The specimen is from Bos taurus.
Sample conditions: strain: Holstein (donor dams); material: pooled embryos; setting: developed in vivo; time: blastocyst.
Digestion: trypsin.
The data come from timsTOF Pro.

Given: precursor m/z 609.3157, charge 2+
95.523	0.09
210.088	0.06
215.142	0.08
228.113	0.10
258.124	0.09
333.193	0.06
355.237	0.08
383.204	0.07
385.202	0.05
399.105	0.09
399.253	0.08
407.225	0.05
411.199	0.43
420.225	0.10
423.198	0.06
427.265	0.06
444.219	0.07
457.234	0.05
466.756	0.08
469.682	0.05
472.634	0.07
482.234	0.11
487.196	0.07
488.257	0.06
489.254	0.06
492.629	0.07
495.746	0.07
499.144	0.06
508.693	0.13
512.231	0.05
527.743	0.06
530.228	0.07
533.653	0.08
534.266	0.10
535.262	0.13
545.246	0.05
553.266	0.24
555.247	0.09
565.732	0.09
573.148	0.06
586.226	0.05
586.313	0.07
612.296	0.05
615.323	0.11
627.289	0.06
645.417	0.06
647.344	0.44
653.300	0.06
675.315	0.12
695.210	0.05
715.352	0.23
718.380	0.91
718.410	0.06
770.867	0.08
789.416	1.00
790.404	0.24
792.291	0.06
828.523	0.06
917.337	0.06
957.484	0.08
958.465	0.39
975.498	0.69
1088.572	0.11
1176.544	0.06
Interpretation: ELWAALNSWK
Estimated confidence: confident, 99%
Modifications: none
Molecular formula: C58H84N14O15
Theoretical neutral mass: 1216.6241 Da
Precursor mass error: -5.9 ppm
Cleavages seen: 8 of 9
Protein's organism: Bos taurus
Order not shown by the fragments: W9-K10
Fragment matches: a2 (215.142), internal WA (258.124), y2 (333.193), b3-H2O (411.199), y3 (420.225), b4-H2O (482.234), y8^2 (488.257), y4 (534.266), b5-H2O (553.266), y5 (647.344), y6 (718.380), y7 (789.416), y8-H2O (957.484), y8-NH3 (958.465), y8 (975.498), y9 (1088.572)